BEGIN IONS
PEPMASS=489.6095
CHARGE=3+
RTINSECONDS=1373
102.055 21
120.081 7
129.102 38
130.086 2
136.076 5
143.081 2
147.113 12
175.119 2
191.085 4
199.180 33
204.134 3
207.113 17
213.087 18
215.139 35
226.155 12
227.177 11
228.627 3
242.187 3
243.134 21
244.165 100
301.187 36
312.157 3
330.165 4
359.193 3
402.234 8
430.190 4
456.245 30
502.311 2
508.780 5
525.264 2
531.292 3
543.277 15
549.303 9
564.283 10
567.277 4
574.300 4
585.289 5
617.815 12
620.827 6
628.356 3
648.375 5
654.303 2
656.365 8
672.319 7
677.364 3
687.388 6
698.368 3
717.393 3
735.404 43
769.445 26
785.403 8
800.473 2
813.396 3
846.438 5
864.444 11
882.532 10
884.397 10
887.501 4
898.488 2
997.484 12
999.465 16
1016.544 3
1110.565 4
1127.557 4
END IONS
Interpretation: LLIKGEDLEPDPK
Match confidence: almost certain
Theoretical neutral mass: 1465.8028 Da
Error: +2.6 ppm
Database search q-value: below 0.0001
Protein: Sel1 domain protein repeat-containing protein (Amuc_2163, B2UPU2)
Species: Akkermansia muciniphila
Measured neutral mass: 1465.807 Da
Identified fragments: y1 (147.113), y2 (244.165), y3 (359.193), y4 (456.245), y4 2+ (228.627), y5 (585.289), y6 (698.368), y7 (813.396), y9 (999.465), y10 (1127.557), y10 2+ (564.283), y11 2+ (620.827), y12 2+ (677.364), b2 (227.177), b7 (769.445), b8 (882.532), y1-H2O (129.102), y1-NH3 (130.086), y2-H2O (226.155), y5-H2O (567.277), a2 (199.180), E immonium (102.055)

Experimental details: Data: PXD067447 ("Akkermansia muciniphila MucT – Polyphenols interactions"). This sample is of Akkermansia muciniphila ATCC BAA-835 origin. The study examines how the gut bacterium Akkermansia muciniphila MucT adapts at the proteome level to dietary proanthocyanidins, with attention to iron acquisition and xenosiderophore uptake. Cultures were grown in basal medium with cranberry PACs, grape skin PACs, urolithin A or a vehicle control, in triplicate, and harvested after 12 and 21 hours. Conditions of this sample: strain: MucT (ATCC BAA-835); material: cells; medium: basal medium; treatment: vehicle control; time: 12 h. Digestion protease: trypsin. Fragment spectra were generated by HCD and measured on Orbitrap Exploris 480.